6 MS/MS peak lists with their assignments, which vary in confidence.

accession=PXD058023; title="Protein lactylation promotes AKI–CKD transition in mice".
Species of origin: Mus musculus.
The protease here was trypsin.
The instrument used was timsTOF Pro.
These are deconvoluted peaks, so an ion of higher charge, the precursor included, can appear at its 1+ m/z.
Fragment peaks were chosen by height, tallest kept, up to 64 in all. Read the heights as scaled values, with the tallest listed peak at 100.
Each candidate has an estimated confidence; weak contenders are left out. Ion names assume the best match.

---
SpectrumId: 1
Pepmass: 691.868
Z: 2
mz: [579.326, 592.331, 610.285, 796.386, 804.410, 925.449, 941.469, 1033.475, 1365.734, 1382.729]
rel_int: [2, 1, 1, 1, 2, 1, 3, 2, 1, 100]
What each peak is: 592.331: y6, 804.410: y8, 941.469: y9, 579.326: b4, 1382.729: prec
Proposed sequence: K(hib)QVHPDTGISSK
Certainty: 40%
Competing matches: nothing close
Observed mass: 1381.721 Da

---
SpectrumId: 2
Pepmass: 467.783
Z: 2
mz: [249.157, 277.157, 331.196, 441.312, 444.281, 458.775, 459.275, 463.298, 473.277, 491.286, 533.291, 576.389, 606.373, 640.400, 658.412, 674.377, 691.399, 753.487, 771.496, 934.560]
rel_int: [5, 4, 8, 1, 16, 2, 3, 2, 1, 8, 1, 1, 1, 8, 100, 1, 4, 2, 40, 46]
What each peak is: 331.196: y3, 444.281: y4, 658.412: y5, 771.496: y6, 277.157: b2, 491.286: b3, 691.399: b5, 640.400: y5-H2O, 753.487: y6-H2O, 473.277: b3-H2O, 674.377: b5-NH3, 249.157: a2, 458.775: prec-H2O 2+, 934.560: prec
Proposed sequence: YLK(hib)LSPK
Certainty: 90%
Competing matches: nothing close
Matched intensity: 96%
Protein match: Chloride intracellular channel protein 4 (Clic4, Q9QYB1)
Observed mass: 933.551 Da

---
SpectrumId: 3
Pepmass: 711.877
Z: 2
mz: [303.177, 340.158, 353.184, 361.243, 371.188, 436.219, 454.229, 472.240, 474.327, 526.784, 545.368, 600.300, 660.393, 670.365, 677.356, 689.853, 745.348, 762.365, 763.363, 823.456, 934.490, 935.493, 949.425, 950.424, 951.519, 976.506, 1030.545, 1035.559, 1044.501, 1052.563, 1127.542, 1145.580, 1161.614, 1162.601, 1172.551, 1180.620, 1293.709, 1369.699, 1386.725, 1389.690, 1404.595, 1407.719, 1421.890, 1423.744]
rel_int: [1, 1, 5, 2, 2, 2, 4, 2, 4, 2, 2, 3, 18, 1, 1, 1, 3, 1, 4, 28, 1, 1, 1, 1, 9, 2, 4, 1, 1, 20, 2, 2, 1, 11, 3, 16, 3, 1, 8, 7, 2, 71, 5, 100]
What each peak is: 361.243: y2, 474.327: y3, 545.368: y4, 660.393: y5, 823.456: y6, 951.519: y7, 1052.563: y8, 526.784: y8 2+, 1180.620: y9, 1293.709: y10, 371.188: b3, 472.240: b4, 600.300: b5, 763.363: b6, 949.425: b8, 934.490: y7-NH3, 1162.601: y9-H2O, 353.184: b3-H2O, 454.229: b4-H2O, 745.348: b6-H2O, 1044.501: b9-H2O, 935.493: y7-NH3 isotope, 950.424: b8 isotope
Proposed sequence: ELQTQYDALK(hib)K
Certainty: 90%
Competing matches: nothing close
Matched intensity: 40%
Protein match: Unconventional myosin-XVIIIa (Myo18a, Q9JMH9)
Observed mass: 1421.739 Da

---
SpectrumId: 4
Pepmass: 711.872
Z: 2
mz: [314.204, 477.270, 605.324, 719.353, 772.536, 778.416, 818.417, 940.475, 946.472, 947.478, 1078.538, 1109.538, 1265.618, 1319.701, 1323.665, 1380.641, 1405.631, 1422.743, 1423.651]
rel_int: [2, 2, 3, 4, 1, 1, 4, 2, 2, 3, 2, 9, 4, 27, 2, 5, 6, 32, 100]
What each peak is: 719.353: y6, 818.417: y7, 946.472: y8, 1109.538: y9, 1323.665: y10, 314.204: b2, 477.270: b3, 605.324: b4, 1422.743: prec
Proposed sequence: VK(hib)YQVMNNVNK
Certainty: 40%
Competing matches: nothing close
Observed mass: 1421.729 Da

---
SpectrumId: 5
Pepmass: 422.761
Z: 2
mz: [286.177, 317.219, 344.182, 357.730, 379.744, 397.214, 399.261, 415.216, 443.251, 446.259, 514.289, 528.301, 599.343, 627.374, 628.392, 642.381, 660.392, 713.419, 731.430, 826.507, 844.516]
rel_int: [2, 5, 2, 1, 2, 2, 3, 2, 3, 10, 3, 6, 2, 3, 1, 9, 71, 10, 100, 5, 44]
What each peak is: 317.219: y3, 446.259: y4, 660.392: y5, 731.430: y6, 399.261: b3, 528.301: b4, 627.374: b5, 642.381: y5-H2O, 713.419: y6-H2O, 844.516: prec, 286.177: internal-AK(hib), 344.182: internal-K(hib)E, 415.216: internal-AK(hib)E, 443.251: internal-K(hib)EV, 514.289: internal-AK(hib)EV
Proposed sequence: LAK(hib)EVAK
Certainty: 90%
Competing matches: nothing close
Matched intensity: 95%
Protein match: Vinculin (Vcl, Q64727)
Observed mass: 843.507 Da

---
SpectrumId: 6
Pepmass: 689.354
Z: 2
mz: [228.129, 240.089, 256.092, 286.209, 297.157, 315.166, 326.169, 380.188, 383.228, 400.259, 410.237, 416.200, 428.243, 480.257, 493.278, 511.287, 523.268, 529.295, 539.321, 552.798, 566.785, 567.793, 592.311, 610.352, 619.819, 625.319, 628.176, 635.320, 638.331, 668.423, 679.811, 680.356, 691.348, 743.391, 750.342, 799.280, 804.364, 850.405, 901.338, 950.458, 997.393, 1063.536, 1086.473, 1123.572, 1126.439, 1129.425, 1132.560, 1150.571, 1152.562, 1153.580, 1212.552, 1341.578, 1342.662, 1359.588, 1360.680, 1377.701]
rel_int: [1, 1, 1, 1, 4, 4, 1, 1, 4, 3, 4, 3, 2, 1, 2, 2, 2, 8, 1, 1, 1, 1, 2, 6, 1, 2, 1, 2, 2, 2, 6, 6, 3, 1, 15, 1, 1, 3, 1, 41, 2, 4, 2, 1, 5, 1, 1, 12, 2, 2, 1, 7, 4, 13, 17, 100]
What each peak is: 635.320: y4, 750.342: y5, 950.458: y7, 1063.536: y8, 1150.571: y9, 315.166: b3, 428.243: b4, 529.295: b5, 743.391: b7, 416.200: y6-H2O 2+, 523.268: y8-H2O 2+, 1132.560: y9-H2O, 566.785: y9-H2O 2+, 297.157: b3-H2O, 410.237: b4-H2O, 511.287: b5-H2O, 610.352: b6-H2O, 1377.701: prec
Proposed sequence: INSITVDNC(cam)K(hib)K
Certainty: 85%
Competing matches: nothing close
Matched intensity: 66%
Protein match: Adenylyl cyclase-associated protein 1 (Cap1, P40124)
Observed mass: 1376.693 Da